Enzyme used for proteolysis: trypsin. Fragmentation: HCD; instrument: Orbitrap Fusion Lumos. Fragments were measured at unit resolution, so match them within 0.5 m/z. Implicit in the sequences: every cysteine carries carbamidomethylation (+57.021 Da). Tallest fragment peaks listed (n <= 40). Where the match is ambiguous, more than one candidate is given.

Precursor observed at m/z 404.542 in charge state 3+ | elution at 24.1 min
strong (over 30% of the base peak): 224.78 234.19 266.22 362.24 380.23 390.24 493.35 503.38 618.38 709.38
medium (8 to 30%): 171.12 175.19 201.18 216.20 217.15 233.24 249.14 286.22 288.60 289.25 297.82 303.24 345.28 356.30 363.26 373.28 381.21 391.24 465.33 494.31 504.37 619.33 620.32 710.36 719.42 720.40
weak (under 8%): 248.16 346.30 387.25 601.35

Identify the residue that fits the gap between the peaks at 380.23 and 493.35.
Subtraction gives 113.12, which matches the residue mass of leucine or isoleucine (L/I) (113.08).

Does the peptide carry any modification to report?
No modification to report.

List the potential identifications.
HQNITDISQR, confident

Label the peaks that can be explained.
390.24 y3+, 618.38 y5+, 380.23 b3+, 503.38 y4+, 362.24 b3-H2O+, 493.35 b4+, 266.22 b2+, 709.38 b6+, 619.33 y5+ 13C, 719.42 y6+, 175.19 y1+, 391.24 y3+ 13C, 381.21 b3+ 13C, 297.82 b5++, 363.26 b3-H2O+ 13C, 504.37 y4+ 13C, 710.36 b6+ 13C, 303.24 y2+, 373.28 y3-NH3+, 720.40 y6+ 13C, 494.31 b4+ 13C, 249.14 b2-NH3+, 286.22 y2-NH3+, 248.16 b2-H2O+, 601.35 y5-NH3+

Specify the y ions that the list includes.
y1, y2, y3, y4, y5 and y6.

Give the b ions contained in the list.
b2, b3, b4, b5 and b6.

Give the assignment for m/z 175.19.
Ion: y1+. m/z: 175.19. Corresponds to the last residue (R), charge 1+.

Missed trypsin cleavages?
Zero.